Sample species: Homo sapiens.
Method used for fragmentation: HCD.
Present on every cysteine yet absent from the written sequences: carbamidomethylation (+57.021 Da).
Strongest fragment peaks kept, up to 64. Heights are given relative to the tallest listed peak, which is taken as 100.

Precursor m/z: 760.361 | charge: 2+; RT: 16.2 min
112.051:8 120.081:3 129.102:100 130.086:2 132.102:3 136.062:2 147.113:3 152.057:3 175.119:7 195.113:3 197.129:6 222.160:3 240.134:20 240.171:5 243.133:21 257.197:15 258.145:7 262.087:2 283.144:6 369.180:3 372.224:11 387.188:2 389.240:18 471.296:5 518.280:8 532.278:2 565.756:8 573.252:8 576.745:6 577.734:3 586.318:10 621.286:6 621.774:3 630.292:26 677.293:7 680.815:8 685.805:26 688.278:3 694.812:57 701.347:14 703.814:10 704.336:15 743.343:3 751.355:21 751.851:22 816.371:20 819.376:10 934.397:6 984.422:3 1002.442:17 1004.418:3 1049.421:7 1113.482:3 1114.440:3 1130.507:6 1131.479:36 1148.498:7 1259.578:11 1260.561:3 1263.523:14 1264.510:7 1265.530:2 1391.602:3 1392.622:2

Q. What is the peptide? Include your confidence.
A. KKDVDDDGEEKEL 0.99

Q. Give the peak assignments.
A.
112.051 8 none
120.081 3 none
129.102 100 none
130.086 2 none
132.102 3 y1
136.062 2 none
147.113 3 none
152.057 3 none
175.119 7 none
195.113 3 none
197.129 6 none
222.160 3 none
240.134 20 internal-EK-18
240.171 5 b2-17
243.133 21 y2-18
257.197 15 b2
258.145 7 internal-EK
262.087 2 none
283.144 6 none
369.180 3 internal-EEK-18
372.224 11 b3
387.188 2 internal-EEK
389.240 18 y3
471.296 5 b4
518.280 8 y4
532.278 2 none
565.756 8 y10-18^2+
573.252 8 none
576.745 6 none
577.734 3 none
586.318 10 b5
621.286 6 b11-18^2+
621.774 3 b11-17^2+
630.292 26 b11^2+
677.293 7 none
680.815 8 none
685.805 26 b12-18^2+
688.278 3 none
694.812 57 b12^2+
701.347 14 b6
703.814 10 none
704.336 15 y6
743.343 3 none
751.355 21 prec-18^2+
751.851 22 prec-17^2+
816.371 20 b7
819.376 10 y7
934.397 6 y8
984.422 3 b9-18
1002.442 17 b9
1004.418 3 none
1049.421 7 y9
1113.482 3 b10-18
1114.440 3 b10-17
1130.507 6 none
1131.479 36 b10
1148.498 7 y10
1259.578 11 b11
1260.561 3 none
1263.523 14 y11
1264.510 7 none
1265.530 2 none
1391.602 3 y12
1392.622 2 none

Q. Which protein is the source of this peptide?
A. ATP-binding cassette sub-family F member 1 (ABCF1, Q8NE71), residues 85 to 97.

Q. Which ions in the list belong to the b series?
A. b2, b3, b4, b5, b6, b7, b9, b10, b11 and b12.

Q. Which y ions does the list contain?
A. y1, y3, y4, y6, y7, y8, y9, y10, y11 and y12.

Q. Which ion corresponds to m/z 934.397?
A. Identity of m/z 934.397: y8 - the last 8 residues (DDGEEKEL), charge 1+.